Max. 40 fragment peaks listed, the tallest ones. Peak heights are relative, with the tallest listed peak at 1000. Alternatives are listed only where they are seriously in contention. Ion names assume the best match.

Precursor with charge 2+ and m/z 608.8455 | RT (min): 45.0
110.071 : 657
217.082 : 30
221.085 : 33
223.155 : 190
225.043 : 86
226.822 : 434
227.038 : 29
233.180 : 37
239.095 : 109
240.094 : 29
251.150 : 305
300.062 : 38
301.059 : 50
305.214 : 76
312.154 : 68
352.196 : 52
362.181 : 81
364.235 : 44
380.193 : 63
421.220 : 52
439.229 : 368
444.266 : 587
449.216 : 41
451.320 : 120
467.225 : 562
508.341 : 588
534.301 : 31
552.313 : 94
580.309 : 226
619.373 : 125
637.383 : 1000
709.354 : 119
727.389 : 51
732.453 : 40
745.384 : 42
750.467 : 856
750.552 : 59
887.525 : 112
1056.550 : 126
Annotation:
ion	m/z
y1	451.320
y2	508.341
y3	637.383
y4	750.467
y5	887.525
y5++	444.266
b2	217.082
b4	467.225
b5	580.309
b6	709.354
y3-H2O	619.373
y4-H2O	732.453
b3-H2O	312.154
b4-H2O	449.216
a4	439.229
a5	552.313
LH-CO internal	223.155
LH internal	251.150
TLH internal	352.196
HLE-H2O internal	362.181
LHL internal	364.235
HLE internal	380.193
imm(H)	110.071
cleaved tag	305.214
Putative peptide: DTLHLEGK[TMTpro] [99%]
PTMs: a TMTpro tag on K8 | Monoisotopic mass: 1215.6784 Da | Explained intensity: 84% | Bonds covered: 6 of 7 | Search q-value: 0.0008 | Observed mass: 1215.676 Da

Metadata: Cleaved with trypsin. Data were collected on Orbitrap Fusion Lumos.